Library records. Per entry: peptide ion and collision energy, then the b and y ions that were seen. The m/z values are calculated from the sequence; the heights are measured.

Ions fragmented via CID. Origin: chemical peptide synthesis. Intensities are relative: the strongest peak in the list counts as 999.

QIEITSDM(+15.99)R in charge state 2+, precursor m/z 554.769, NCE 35
- 175.119 [10] "y(1)"
- 242.150 [65] "b(2)"
- 313.134 [13] "y(5)++"
- 322.154 [154] "y(2)"
- 369.676 [30] "y(6)++"
- 371.193 [45] "b(3)"
- 434.197 [69] "y(7)++"
- 437.181 [94] "y(3)"
- 484.277 [49] "b(4)"
- 490.740 [3] "y(8)++"
- 524.213 [416] "y(4)"
- 585.324 [26] "b(5)"
- 625.261 [999] "y(5)"
- 672.356 [9] "b(6)"
- 738.345 [205] "y(6)"
- 787.383 [80] "b(7)"
- 867.388 [284] "y(7)"
- 934.419 [5] "b(8)"
- 980.472 [2] "y(8)"

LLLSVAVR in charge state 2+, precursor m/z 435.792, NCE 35
- 175.119 [16] "y(1)"
- 222.650 [1] "y(4)++"
- 227.175 [385] "b(2)"
- 266.166 [1] "y(5)++"
- 274.187 [37] "y(2)"
- 322.708 [52] "y(6)++"
- 340.259 [119] "b(3)"
- 345.224 [136] "y(3)"
- 379.250 [7] "y(7)++"
- 427.292 [171] "b(4)"
- 444.293 [82] "y(4)"
- 526.360 [51] "b(5)"
- 531.325 [316] "y(5)"
- 597.397 [21] "b(6)"
- 644.409 [999] "y(6)"
- 696.465 [16] "b(7)"
- 757.493 [22] "y(7)"

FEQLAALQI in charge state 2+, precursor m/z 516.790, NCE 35
- 260.160 [91] "y(2)"
- 277.118 [11] "b(2)"
- 373.245 [802] "y(3)"
- 405.177 [39] "b(3)"
- 444.282 [311] "y(4)"
- 589.298 [349] "b(5)"
- 628.403 [22] "y(6)"
- 660.335 [999] "b(6)"
- 756.461 [17] "y(7)"
- 773.419 [125] "b(7)"
- 885.504 [3] "y(8)"
- 901.478 [143] "b(8)"

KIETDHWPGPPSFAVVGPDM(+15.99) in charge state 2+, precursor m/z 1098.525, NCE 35
- 371.229 [24] "b(3)"
- 378.133 [93] "y(3)"
- 435.154 [321] "y(4)"
- 472.277 [7] "b(4)"
- 534.223 [176] "y(5)"
- 581.288 [3] "b(10)++"
- 587.304 [87] "b(5)"
- 633.291 [56] "y(6)"
- 673.330 [8] "b(12)++"
- 704.328 [28] "y(7)"
- 724.362 [120] "b(6)"
- 746.865 [14] "b(13)++"
- 782.383 [43] "b(14)++"
- 805.377 [8] "y(15)++"
- 831.917 [136] "b(15)++"
- 851.397 [19] "y(8)"
- 881.452 [312] "b(16)++"
- 909.962 [100] "b(17)++"
- 910.442 [999] "b(7)"
- 913.414 [9] "y(17)++"
- 938.429 [6] "y(9)"
- 958.489 [26] "b(18)++"
- 977.936 [18] "y(18)++"
- 1007.495 [120] "b(8)"
- 1016.002 [697] "b(19)++"
- 1034.478 [196] "y(19)++"
- 1035.482 [36] "y(10)"
- 1064.516 [159] "b(9)"
- 1132.534 [133] "y(11)"
- 1161.569 [31] "b(10)"
- 1189.556 [55] "y(12)"
- 1258.621 [16] "b(11)"
- 1286.609 [779] "y(13)"
- 1345.654 [28] "b(12)"
- 1472.688 [134] "y(14)"
- 1492.722 [88] "b(13)"
- 1563.759 [133] "b(14)"
- 1609.747 [94] "y(15)"
- 1662.828 [377] "b(15)"
- 1724.774 [11] "y(16)"
- 1761.896 [598] "b(16)"
- 1818.917 [134] "b(17)"
- 1825.821 [24] "y(17)"
- 1915.970 [2] "b(18)"
- 1954.864 [2] "y(18)"

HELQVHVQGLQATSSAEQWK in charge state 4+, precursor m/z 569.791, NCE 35
- 167.100 [2] "y(2)++"
- 231.129 [11] "y(3)++"
- 267.109 [21] "b(2)"
- 304.164 [7] "b(5)++"
- 324.507 [19] "b(8)+++"
- 331.169 [21] "y(5)++"
- 333.192 [109] "y(2)"
- 343.514 [25] "b(9)+++"
- 372.693 [73] "b(6)++"
- 374.685 [105] "y(6)++"
- 418.201 [234] "y(7)++"
- 422.227 [58] "b(7)++"
- 423.895 [185] "b(11)+++"
- 461.251 [136] "y(3)"
- 468.725 [199] "y(8)++"
- 481.256 [999] "b(13)+++"
- 486.257 [78] "b(8)++"
- 508.251 [60] "b(4)"
- 510.267 [142] "b(14)+++"
- 514.767 [158] "b(9)++"
- 539.278 [104] "b(15)+++"
- 557.281 [952] "y(15)+++"
- 571.309 [41] "b(10)++"
- 590.293 [539] "y(4)"
- 590.304 [539] "y(16)+++"
- 607.320 [60] "b(5)"
- 624.815 [23] "y(11)++"
- 635.339 [519] "b(11)++"
- 653.325 [21] "y(12)++"
- 661.330 [451] "y(5)"
- 670.857 [921] "b(12)++"
- 717.355 [14] "y(13)++"
- 721.381 [417] "b(13)++"
- 744.379 [29] "b(6)"
- 748.362 [511] "y(6)"
- 835.394 [512] "y(7)"
- 835.418 [512] "y(15)++"
- 843.932 [36] "b(16)++"
- 936.442 [66] "y(8)"
- 971.506 [24] "b(8)"
- 1005.524 [8] "y(18)++"
- 1007.479 [26] "y(9)"
- 1028.527 [1] "b(9)"
- 1065.522 [2] "b(19)++"
- 1135.538 [1] "y(10)"
- 1141.611 [1] "b(10)"
- 1269.670 [3] "b(11)"

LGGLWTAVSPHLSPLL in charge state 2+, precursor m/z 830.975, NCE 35
- 245.186 [5] "y(2)"
- 341.218 [23] "b(4)"
- 342.239 [83] "y(3)"
- 429.271 [31] "y(4)"
- 432.253 [1] "y(8)++"
- 527.298 [111] "b(5)"
- 542.355 [5] "y(5)"
- 560.301 [2] "b(11)++"
- 616.843 [2] "b(12)++"
- 628.345 [57] "b(6)"
- 660.869 [32] "y(12)++"
- 679.414 [137] "y(6)"
- 699.382 [147] "b(7)"
- 708.885 [22] "b(14)++"
- 717.411 [7] "y(13)++"
- 745.922 [8] "y(14)++"
- 765.427 [221] "b(15)++"
- 774.433 [31] "y(15)++"
- 776.466 [400] "y(7)"
- 798.451 [431] "b(8)"
- 863.499 [999] "y(8)"
- 885.483 [90] "b(9)"
- 962.567 [364] "y(9)"
- 982.536 [7] "b(10)"
- 1033.604 [282] "y(10)"
- 1119.595 [15] "b(11)"
- 1134.652 [358] "y(11)"
- 1232.679 [54] "b(12)"
- 1319.711 [221] "b(13)"
- 1320.731 [253] "y(12)"
- 1416.763 [2] "b(14)"
- 1433.815 [3] "y(13)"
- 1490.837 [1] "y(14)"
- 1529.848 [1] "b(15)"
- 1547.858 [1] "y(15)"

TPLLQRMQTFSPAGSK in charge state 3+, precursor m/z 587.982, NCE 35
- 199.108 [53] "b(2)"
- 230.132 [9] "y(5)++"
- 234.145 [6] "y(2)"
- 291.166 [10] "y(3)"
- 312.192 [102] "b(3)"
- 347.182 [21] "y(7)++"
- 355.221 [45] "b(6)++"
- 362.203 [5] "y(4)"
- 420.742 [21] "b(7)++"
- 425.276 [85] "b(4)"
- 459.256 [96] "y(5)"
- 484.771 [135] "b(8)++"
- 527.255 [51] "y(10)++"
- 535.295 [89] "b(9)++"
- 546.288 [110] "y(6)"
- 553.334 [75] "b(5)"
- 605.306 [92] "y(11)++"
- 608.829 [29] "b(10)++"
- 652.345 [25] "b(11)++"
- 669.335 [742] "y(12)++"
- 693.357 [94] "y(7)"
- 709.436 [32] "b(6)"
- 725.877 [824] "y(13)++"
- 736.390 [22] "b(13)++"
- 782.419 [999] "y(14)++"
- 794.404 [108] "y(8)"
- 808.417 [54] "b(15)++"
- 830.946 [87] "y(15)++"
- 840.476 [14] "b(7)"
- 922.463 [37] "y(9)"
- 968.535 [14] "b(8)"
- 1053.503 [12] "y(10)"
- 1069.582 [5] "b(9)"
- 1216.651 [4] "b(10)"
- 1303.683 [2] "b(11)"

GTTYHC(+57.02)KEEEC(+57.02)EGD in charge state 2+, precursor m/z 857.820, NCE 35
- 320.109 [25] "y(3)"
- 480.139 [199] "y(4)"
- 489.211 [50] "b(8)++"
- 498.185 [41] "y(8)++"
- 560.246 [205] "b(5)"
- 578.200 [26] "y(9)++"
- 609.182 [276] "y(5)"
- 646.730 [99] "y(10)++"
- 698.269 [391] "b(11)++"
- 720.277 [208] "b(6)"
- 728.261 [240] "y(11)++"
- 738.225 [60] "y(6)"
- 762.790 [494] "b(12)++"
- 778.785 [281] "y(12)++"
- 791.301 [687] "b(13)++"
- 829.309 [190] "y(13)++"
- 848.372 [999] "b(7)"
- 867.267 [30] "y(7)"
- 977.415 [115] "b(8)"
- 995.362 [190] "y(8)"
- 1106.457 [260] "b(9)"
- 1155.393 [346] "y(9)"
- 1235.500 [369] "b(10)"
- 1292.452 [297] "y(10)"
- 1395.530 [94] "b(11)"
- 1455.515 [39] "y(11)"
- 1556.563 [18] "y(12)"